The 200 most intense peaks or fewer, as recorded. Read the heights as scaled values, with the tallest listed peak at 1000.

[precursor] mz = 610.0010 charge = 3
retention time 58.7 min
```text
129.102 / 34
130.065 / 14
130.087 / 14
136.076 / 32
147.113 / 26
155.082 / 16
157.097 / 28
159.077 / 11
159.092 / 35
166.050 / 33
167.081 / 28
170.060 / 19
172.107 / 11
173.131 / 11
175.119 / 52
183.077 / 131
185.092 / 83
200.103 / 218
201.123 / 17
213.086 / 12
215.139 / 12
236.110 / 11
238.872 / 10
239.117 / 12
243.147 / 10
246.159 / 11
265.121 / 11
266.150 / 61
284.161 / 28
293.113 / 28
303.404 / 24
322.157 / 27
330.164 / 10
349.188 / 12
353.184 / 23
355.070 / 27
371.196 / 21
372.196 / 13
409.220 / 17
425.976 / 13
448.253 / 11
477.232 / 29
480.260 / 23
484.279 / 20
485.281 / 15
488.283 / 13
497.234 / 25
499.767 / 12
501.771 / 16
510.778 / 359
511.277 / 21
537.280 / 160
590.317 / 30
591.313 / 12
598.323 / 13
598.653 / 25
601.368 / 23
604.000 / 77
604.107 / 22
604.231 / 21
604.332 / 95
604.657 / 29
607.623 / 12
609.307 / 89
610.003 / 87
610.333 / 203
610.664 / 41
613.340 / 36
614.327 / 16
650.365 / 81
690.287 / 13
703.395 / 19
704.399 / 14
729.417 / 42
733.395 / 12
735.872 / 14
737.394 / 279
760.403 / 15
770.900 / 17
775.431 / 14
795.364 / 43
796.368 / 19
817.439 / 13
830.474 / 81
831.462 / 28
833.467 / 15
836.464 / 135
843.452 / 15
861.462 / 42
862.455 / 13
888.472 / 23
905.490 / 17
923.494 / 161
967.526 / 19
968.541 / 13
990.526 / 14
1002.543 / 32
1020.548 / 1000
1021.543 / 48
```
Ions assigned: 175.119 [y1]; 243.147 [b4^2]; 484.279 [y8^2]; 488.283 [y4]; 499.767 [b8^2]; 601.368 [y5]; 604.000 [parent-H2O^3]; 604.332 [parent-NH3^3]; 610.003 [parent^3]; 613.340 [b5]; 614.327 [b10^2]; 729.417 [y6]; 760.403 [b6]; 770.900 [b13^2]; 830.474 [y7]; 833.467 [a7]; 843.452 [b7-H2O]; 861.462 [b7]; 967.526 [y8]
Plausible peptides:
1. RNTIQFTHTQIEAIR | very likely
Modifications: none; Chemical formula: C79H130N26O24; Mass error: +3.3 ppm; Intensity explained: 14%; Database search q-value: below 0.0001; Precursor neutral mass: 1826.981 Da; Residues whose order the peaks leave open: R1-I4, E12-A13

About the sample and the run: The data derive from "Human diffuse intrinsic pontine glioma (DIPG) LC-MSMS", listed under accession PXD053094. The sample under study is from Homo sapiens. Sample conditions: material: anti-Flag immunoprecipitate from whole-cell lysate; extract: Flag affinity pull-down, SDS-PAGE gel bands. Proteolytic enzyme: trypsin. MS instrument: Q Exactive HF | fragmentation: HCD.